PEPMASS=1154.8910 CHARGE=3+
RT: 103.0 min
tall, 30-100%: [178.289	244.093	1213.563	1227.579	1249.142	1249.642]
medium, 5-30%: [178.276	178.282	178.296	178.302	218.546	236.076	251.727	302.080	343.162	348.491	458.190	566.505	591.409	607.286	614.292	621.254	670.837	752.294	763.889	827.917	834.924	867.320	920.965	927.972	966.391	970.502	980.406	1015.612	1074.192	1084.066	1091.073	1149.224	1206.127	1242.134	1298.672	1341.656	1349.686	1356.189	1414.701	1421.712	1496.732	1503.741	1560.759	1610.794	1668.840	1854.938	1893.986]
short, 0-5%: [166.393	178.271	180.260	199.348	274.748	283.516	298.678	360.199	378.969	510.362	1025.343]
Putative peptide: DQVDYMDVSTQQVVSVGASLIPFLE(me)HDDANR (very weak, 20%) / DQVDYMDVSTQQVVSVGASLIPFLEHD(me)DANR (very weak, 10%) / DQVDYMDVSTQQVVSVGASLIPFLEHDD(me)ANR (very weak, 10%)
The doubt is over which residue is modified.
Neutral mass: 3461.651 Da
Peak assignments for the first candidate: y_23++ isotope 1249.642, b_2 244.093, y_10 1227.579, y_23++ 1249.142, y_25++ 1356.189, y_26++ 1421.712, y_28++ 1560.759, b_3 343.162, b_8 966.391, b_4 458.190, b_5 621.254, y_24++ 1298.672, b_6 752.294, y_15++ 834.924, y_20++ 1091.073, y_10++ 614.292, y_15 1668.840, b_7 867.320, y_11++ 670.837, y_17 1854.938, precursor-NH3+++ 1149.224, y_17++ 927.972, y_3 360.199

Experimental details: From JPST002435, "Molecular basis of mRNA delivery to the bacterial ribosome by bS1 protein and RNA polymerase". Derived from Escherichia coli. Recorded for this sample: fraction: peptide SEC fraction 6. Proteins were cut into peptides with trypsin. Instrument: Orbitrap Fusion Lumos; fragmentation: HCD.